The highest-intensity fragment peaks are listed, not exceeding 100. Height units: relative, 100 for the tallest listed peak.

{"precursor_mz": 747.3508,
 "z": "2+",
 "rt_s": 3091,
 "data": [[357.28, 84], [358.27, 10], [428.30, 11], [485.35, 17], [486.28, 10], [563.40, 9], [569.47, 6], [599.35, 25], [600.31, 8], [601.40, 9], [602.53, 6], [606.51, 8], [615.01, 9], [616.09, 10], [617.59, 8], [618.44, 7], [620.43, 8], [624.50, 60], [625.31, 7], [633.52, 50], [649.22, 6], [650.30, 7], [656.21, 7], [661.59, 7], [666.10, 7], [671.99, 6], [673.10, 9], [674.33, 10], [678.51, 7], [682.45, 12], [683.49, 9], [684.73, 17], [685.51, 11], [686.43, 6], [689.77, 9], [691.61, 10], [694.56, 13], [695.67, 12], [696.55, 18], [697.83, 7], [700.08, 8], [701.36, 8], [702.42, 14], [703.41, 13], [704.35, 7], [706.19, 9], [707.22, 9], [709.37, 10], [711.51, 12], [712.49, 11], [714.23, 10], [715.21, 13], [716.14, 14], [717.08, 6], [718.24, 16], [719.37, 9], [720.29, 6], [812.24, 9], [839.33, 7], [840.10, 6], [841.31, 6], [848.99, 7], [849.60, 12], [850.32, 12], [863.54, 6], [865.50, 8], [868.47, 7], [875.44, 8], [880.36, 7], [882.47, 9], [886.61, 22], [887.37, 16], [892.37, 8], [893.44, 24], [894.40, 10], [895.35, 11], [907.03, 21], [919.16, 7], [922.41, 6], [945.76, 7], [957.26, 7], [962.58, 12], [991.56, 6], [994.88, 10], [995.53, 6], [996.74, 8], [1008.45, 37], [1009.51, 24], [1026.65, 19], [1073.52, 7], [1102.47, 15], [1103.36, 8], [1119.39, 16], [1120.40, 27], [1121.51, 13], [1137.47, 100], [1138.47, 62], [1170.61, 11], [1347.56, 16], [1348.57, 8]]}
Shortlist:
1. DLQEDFM[Oxidation]NGAPLK, probability 0.99
PTMs: oxidation on M7
Calculated mass: 1492.6868 Da
Error: +0.2 ppm
Cleavages seen: 8 of 12
Protein match: Elongation factor 2 (TCDM_01229, V5DRS6)
Position in protein: 546-558
Neutral mass: 1492.687 Da
Stretches of unproven order: D1-L2, Q3-E4, F6-M7, P11-L12
Labelled peaks:
- y3, 357.28
- y4, 428.30
- y5, 485.35
- y6, 599.35
- y8, 893.44
- y9, 1008.45
- y11^2, 633.52
- b5, 601.40
- b7, 895.35
- b12, 1347.56
- y8-H2O, 875.44
- y11-H2O^2, 624.50
- b10-NH3, 1120.40
- y10 or b10, 1137.47
- y3 isotope, 358.27
- y6 isotope, 600.31
- y8 isotope, 894.40
- y9 isotope, 1009.51
- b10-NH3 isotope, 1121.51
- b12 isotope, 1348.57

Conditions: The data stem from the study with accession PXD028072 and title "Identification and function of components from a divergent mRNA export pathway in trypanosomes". The sample under study is from Trypanosoma cruzi Dm28c. Conditions of this sample: strain: Dm28c; genotype: wild type. Enzyme used for proteolysis: trypsin. The mass spectrometer used for acquisition was LTQ Orbitrap XL ETD. Expect fragment mass errors of up to 0.5 m/z.